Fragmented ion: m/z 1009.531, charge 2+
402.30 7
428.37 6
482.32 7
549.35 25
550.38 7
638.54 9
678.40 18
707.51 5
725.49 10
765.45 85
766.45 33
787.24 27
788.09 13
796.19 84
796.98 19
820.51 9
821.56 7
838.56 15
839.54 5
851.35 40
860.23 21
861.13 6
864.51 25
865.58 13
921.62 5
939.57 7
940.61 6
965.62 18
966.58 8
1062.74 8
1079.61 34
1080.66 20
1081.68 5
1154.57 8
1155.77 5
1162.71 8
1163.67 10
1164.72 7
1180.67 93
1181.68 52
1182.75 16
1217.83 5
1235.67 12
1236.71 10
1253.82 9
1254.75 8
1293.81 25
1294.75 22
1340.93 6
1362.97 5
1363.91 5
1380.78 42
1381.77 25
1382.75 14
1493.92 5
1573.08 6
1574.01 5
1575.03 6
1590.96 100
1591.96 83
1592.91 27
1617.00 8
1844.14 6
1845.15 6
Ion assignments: 402.30: y3 | 549.35: y4 | 678.40: y5 | 765.45: y6 | 864.51: y7 | 965.62: y8 | 1079.61: y9 | 1180.67: y10 | 1293.81: y11 | 1380.78: y12 | 1493.92: y13 | 1590.96: y14 | 796.19: y14++ | 860.23: y15++ | 428.37: b4 | 725.49: b7 | 838.56: b8 | 939.57: b9 | 1154.57: b11 | 1253.82: b12 | 1340.93: b13 | 1617.00: b15 | 1844.14: b17 | 1062.74: y9-NH3 | 1162.71: y10-H2O | 1163.67: y10-NH3 | 707.51: b7-H2O | 820.51: b8-H2O | 921.62: b9-H2O | 1235.67: b12-H2O | 638.54: b6 or y11-H2O++ | 550.38: y4 isotope | 766.45: y6 isotope | 839.54: b8 isotope | 865.58: y7 isotope | 966.58: y8 isotope | 1080.66: y9 isotope | 1164.72: y10-NH3 isotope | 1181.68: y10 isotope | 1254.75: b12 isotope | 1294.75: y11 isotope | 1381.77: y12 isotope | 1591.96: y14 isotope | 1845.15: b17 isotope
Top candidate: DALQPLSITNTVSEFNIR
Chance of being right: 99%
Modified residues: none; Formula: C88H144N24O30; Theoretical neutral mass: 2017.0480 Da; Share of listed intensity explained: 81%; Backbone bonds with an ion: 14 of 17; Neutral mass: 2017.047 Da

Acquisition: Species in the dataset: Mesomycoplasma hyopneumoniae 232 and Mycoplasma feriruminatoris. Washed cell pellets lysed in urea or SDS (FASP) buffer, reduced, alkylated, digested with Lys-C then trypsin, C18 desalted; nanoLC C18 120 min gradient on LTQ-Orbitrap Velos Pro, positive DDA top-20 CID. Sample details: strain: 232; material: cells; medium: Hayflick medium without glucose with 0.5% sodium pyruvate; time: 48 h growth. The peptides result from digestion with trypsin. Spectra from LTQ Orbitrap Velos, fragmentation method CID. MS2 resolution: low (0.5 m/z tolerance).